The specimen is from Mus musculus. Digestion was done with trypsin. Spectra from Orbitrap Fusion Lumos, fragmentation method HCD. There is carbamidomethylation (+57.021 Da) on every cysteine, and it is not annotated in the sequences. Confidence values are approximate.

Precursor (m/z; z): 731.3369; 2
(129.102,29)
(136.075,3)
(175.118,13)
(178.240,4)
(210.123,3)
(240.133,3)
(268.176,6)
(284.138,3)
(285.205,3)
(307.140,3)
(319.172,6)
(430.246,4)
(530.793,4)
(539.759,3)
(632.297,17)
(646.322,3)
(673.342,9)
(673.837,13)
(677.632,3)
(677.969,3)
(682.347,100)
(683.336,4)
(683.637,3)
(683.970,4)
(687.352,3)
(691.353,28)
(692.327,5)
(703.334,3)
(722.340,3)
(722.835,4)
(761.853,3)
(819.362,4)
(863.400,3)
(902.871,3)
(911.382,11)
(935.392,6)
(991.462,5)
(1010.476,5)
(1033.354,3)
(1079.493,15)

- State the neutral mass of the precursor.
  Taking the proton mass 1.00728 off the m/z and then multiplying by 2 gives 1460.659 Da.

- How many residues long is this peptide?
  12 amino acid residues.

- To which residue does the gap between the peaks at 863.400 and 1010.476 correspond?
  Spacing 147.076 -> phenylalanine (F), residue mass 147.068.

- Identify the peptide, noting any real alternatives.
  KRS[Phospho]FGNPFEGSR [0.99]

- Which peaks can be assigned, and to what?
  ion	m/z
y1	175.118
b2-NH3	268.176
b2	285.205
y3	319.172
precursor-H3PO4^2	682.347
y6	692.327
precursor-H2O^2	722.340
precursor-NH3^2	722.835
y8	863.400
y9	1010.476
y10-H3PO4	1079.493